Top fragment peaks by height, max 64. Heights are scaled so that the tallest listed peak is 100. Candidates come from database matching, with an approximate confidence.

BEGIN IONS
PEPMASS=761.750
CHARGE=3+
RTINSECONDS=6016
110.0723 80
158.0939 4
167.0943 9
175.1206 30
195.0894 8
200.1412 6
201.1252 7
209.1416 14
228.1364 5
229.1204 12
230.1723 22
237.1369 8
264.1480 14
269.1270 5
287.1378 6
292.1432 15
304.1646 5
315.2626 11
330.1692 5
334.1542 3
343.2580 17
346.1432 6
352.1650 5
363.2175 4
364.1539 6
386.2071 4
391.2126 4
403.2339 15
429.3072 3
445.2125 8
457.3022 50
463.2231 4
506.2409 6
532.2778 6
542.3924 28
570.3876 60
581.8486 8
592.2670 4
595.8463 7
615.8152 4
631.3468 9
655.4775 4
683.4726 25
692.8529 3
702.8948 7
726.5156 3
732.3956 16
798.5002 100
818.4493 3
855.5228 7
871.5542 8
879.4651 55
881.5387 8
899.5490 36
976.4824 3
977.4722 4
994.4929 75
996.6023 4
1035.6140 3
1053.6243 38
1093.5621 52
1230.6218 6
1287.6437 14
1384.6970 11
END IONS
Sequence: [+229.1629]-INIIDTPGHVDFTVEVER
Probability correct: 0.99
Runners-up: none close
Formula: C99[13C]4H164N25[15N]O32; Monoisotopic mass: 2282.2110 Da; Cleavages seen: 17 of 17; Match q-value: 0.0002; Protein: Elongation factor G (fusA, B8G1W3); Residues: 77-94; Species: Desulfitobacterium hafniense
Fragment ions:
* 110.0723 = imm. H
* 158.0939 = y1-17
* 167.0943 = internal-GH-28
* 175.1206 = y1
* 195.0894 = internal-GH
* 200.1412 = internal-NI-28
* 201.1252 = internal-TV
* 209.1416 = internal-HV-28
* 228.1364 = internal-NI
* 229.1204 = internal-ID
* 230.1723 = cleaved tag
* 237.1369 = internal-HV
* 287.1378 = y2-17
* 292.1432 = internal-PGH
* 304.1646 = y2
* 315.2626 = a1
* 330.1692 = internal-IDT
* 343.2580 = b1
* 346.1432 = internal-DFT-18
* 352.1650 = internal-HVD
* 364.1539 = internal-DFT
* 386.2071 = y3-17
* 391.2126 = internal-PGHV
* 403.2339 = y3
* 429.3072 = a2
* 457.3022 = b2
* 463.2231 = internal-VDFT
* 506.2409 = internal-PGHVD
* 532.2778 = y4
* 542.3924 = a3
* 570.3876 = b3
* 595.8463 = b9(2+)
* 615.8152 = y10(2+)
* 631.3468 = y5
* 655.4775 = a4
* 683.4726 = b4
* 692.8529 = y12(2+)
* 702.8948 = b11(2+)
* 732.3956 = y6
* 798.5002 = b5
* 871.5542 = a6
* 879.4651 = y7
* 881.5387 = b6-18
* 899.5490 = b6
* 976.4824 = y8-18
* 977.4722 = y8-17
* 994.4929 = y8
* 996.6023 = b7
* 1035.6140 = b8-18
* 1053.6243 = b8
* 1093.5621 = y9
* 1230.6218 = y10
* 1287.6437 = y11
* 1384.6970 = y12

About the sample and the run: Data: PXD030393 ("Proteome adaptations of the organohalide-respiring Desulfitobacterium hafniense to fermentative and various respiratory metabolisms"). organism=Desulfitobacterium hafniense DCB-2. Sample details: strain: DCB-2; material: cells; extract: OFF-Gel peptide fraction; fraction: 01. Protein cleavage by trypsin. Precursors were fragmented using HCD; instrument: Orbitrap Fusion Lumos.